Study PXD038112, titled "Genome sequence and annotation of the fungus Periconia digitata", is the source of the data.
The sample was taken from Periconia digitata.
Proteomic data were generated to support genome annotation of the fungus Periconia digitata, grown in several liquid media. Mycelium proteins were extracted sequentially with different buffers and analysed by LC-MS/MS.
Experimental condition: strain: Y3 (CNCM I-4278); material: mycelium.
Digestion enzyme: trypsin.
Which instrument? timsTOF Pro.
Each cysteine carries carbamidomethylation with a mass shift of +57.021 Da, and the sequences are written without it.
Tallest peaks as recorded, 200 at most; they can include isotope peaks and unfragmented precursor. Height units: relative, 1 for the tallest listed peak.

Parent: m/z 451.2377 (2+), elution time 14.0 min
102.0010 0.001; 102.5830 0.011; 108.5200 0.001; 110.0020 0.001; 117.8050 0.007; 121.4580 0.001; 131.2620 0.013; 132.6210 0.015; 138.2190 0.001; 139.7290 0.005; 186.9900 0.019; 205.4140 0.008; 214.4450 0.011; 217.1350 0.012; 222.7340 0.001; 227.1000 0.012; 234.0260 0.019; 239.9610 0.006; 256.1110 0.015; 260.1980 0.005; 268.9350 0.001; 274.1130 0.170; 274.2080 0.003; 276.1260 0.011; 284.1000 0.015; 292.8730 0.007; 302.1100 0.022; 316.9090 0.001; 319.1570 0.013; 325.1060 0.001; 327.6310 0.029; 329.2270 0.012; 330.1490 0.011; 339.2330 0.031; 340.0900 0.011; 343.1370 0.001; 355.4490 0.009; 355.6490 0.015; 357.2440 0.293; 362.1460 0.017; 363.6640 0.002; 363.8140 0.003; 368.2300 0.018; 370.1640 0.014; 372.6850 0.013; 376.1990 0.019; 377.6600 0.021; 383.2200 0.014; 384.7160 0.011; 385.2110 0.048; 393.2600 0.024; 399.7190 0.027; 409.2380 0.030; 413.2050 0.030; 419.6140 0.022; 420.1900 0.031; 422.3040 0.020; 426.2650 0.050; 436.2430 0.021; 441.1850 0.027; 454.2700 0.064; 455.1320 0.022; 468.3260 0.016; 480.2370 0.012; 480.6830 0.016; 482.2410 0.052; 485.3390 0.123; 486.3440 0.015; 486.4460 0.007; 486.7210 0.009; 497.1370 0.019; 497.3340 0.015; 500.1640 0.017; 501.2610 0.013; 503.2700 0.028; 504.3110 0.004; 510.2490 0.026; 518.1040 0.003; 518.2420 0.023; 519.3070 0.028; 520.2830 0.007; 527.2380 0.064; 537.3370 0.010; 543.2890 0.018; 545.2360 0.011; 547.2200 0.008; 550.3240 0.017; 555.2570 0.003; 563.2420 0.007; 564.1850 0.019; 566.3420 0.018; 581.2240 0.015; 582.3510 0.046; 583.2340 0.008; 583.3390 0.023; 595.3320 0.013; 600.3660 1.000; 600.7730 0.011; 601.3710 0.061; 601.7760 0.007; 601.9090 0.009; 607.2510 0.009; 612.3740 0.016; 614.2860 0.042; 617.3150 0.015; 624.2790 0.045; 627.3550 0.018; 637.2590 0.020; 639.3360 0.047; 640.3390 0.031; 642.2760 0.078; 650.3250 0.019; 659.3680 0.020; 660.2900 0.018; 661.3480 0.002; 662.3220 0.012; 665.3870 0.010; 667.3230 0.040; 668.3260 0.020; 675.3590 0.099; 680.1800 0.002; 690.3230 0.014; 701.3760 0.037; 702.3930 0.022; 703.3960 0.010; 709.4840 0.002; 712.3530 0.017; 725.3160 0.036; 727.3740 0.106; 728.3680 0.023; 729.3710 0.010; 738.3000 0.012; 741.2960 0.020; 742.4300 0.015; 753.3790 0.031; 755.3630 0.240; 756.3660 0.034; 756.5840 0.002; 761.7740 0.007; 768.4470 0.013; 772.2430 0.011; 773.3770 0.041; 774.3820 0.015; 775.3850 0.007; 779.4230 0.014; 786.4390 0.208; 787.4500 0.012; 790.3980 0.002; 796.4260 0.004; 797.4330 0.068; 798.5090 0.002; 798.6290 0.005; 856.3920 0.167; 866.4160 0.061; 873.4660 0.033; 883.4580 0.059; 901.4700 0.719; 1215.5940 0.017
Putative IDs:
- DWDKPLK, near certain, 99%
Explained intensity: 56% | Backbone bonds with an ion: 6 of 6 | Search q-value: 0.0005 | Neutral mass: 900.461 Da | Order not fixed by the main ion series: none
Assignments: 260.20 (y2), 274.11 (a2), 284.10 (b2-H2O), 302.11 (b2), 339.23 (y3-H2O), 357.24 (y3), 384.72 (y6-H2O²⁺), 385.21 (y6-NH3²⁺), 485.34 (y4), 486.34 (y4 iso1), 545.24 (b4), 582.35 (y5-H2O), 583.34 (y5-NH3), 600.37 (y5), 601.37 (y5 iso1), 614.29 (a5), 624.28 (b5-H2O), 642.28 (b5), 755.36 (b6), 756.37 (b6 iso1), 786.44 (y6), 901.47 (prec)